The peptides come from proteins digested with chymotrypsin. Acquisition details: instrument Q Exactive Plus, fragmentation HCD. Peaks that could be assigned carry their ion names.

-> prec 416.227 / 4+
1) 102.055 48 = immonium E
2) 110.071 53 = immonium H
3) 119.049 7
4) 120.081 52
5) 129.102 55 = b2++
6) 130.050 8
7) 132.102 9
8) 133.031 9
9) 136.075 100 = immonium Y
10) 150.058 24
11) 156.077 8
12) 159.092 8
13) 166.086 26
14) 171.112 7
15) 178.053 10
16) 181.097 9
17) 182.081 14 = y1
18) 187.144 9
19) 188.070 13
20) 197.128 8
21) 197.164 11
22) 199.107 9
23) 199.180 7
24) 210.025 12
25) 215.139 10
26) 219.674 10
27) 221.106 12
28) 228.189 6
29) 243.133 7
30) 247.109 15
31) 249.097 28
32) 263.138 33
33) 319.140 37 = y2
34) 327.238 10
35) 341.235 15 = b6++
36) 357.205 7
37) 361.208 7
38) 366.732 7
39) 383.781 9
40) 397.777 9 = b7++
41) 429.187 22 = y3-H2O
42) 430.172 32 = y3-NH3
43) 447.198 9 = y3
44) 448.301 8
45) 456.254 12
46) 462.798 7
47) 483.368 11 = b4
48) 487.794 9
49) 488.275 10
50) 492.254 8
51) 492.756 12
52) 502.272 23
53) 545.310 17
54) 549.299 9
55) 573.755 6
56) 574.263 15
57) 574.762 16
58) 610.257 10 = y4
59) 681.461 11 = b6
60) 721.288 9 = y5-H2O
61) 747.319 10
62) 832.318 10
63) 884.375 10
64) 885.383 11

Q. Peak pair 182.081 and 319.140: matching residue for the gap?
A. Measured gap 137.059 versus residue mass 137.059: a match to histidine (H).

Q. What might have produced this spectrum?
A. KKIIPTLEEYQHY - very high